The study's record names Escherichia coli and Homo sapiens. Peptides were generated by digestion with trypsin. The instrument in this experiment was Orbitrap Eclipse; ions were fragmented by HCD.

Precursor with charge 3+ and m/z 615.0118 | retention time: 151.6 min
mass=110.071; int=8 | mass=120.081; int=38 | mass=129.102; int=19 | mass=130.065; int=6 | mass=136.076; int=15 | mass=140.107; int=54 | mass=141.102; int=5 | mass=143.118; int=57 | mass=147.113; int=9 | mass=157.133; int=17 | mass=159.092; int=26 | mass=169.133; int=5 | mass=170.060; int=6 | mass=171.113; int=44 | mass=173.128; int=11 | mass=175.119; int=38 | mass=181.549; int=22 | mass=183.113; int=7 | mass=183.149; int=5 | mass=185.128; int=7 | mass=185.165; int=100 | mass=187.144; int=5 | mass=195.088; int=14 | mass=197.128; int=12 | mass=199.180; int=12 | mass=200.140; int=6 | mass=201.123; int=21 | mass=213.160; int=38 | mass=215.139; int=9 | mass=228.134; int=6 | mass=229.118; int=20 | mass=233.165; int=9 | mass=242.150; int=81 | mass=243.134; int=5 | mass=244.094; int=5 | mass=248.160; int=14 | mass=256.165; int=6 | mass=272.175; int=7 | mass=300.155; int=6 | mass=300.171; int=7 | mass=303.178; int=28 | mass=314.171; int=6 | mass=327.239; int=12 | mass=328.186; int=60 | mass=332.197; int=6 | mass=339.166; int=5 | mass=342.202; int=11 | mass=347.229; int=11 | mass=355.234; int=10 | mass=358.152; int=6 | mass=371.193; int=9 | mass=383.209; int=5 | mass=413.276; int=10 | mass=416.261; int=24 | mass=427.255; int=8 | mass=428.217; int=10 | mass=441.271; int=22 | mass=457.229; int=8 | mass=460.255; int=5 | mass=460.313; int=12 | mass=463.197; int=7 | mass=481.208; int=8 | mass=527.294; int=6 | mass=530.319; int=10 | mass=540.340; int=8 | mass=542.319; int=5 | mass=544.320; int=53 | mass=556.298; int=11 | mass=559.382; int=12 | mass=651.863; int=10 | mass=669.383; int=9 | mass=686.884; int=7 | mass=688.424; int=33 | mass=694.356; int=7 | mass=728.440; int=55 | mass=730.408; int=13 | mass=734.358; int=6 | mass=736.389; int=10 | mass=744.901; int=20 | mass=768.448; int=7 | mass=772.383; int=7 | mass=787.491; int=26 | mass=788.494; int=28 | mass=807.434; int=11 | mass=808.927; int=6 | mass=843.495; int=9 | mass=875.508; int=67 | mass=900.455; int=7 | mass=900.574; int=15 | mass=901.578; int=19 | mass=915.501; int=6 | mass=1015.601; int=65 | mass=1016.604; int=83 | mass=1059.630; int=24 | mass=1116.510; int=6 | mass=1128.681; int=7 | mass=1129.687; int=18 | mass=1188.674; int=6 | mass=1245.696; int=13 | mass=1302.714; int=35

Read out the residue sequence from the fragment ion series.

The 3+ precursor ion, m/z 615.0118, has neutral mass 1842.014 Da.

y series, reading in from the C-terminus, initial value water plus a proton (19.018):
y1 175.119: +156.101 = R
y2 303.178: +128.059 = Q
y3 416.261: +113.083 = L/I
y4 544.320: +128.059 = Q
y? 728.440: +184.120 = a gap, perhaps A + L/I
y? 875.508: +147.068 = F
y? 1059.630: +184.122 = a gap, perhaps A + L/I
y? 1188.674: +129.044 = E
y? 1245.696: +57.022 = G
y? 1302.714: +57.018 = G
From the last y ion to the whole peptide (MH+): 540.31 = an open gap

Beginning at a proton (1.007), read the b ions from the N-terminus:
b2 171.113: +170.106 = a gap, perhaps A + V, or G + L/I
b3 242.150: +71.037 = A
b4 355.234: +113.084 = L/I

From b 355.234, y 1302.714 and the neutral mass: 186.08 = W

From these steps alone: {170.106}ALWGGE{184.122}F{184.120}QLQR. I and L are not distinguished.

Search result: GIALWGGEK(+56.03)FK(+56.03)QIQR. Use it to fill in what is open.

GI weighs 170.106, for the gap of 170.106.
K(+56.03) weighs 184.121, for the gap of 184.122.
K(+56.03) weighs 184.121, for the gap of 184.120.
Peptide mass: 1842.015 Da (calculated).

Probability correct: 90%
Marked peaks: 242.150 b3, 875.508 y6, 143.118 a2, 728.440 y5, 544.320 y4, 171.113 b2, 175.119 y1, 120.081 Imm-F, 1302.714 y10, 303.178 y2, 159.092 Imm-W, 416.261 y3, 1059.630 y7, 744.901 y11++, 1245.696 y9, 327.239 a4, 355.234 b4, 428.217 int. GGEK(+56.03), 651.863 y10++, 530.319 y7++, 736.389 y11-NH3++, 371.193 int. GEK(+56.03), 1188.674 y8, 527.294 y4-NH3, 460.255 int. FK(+56.03)Q, 244.094 int. GGE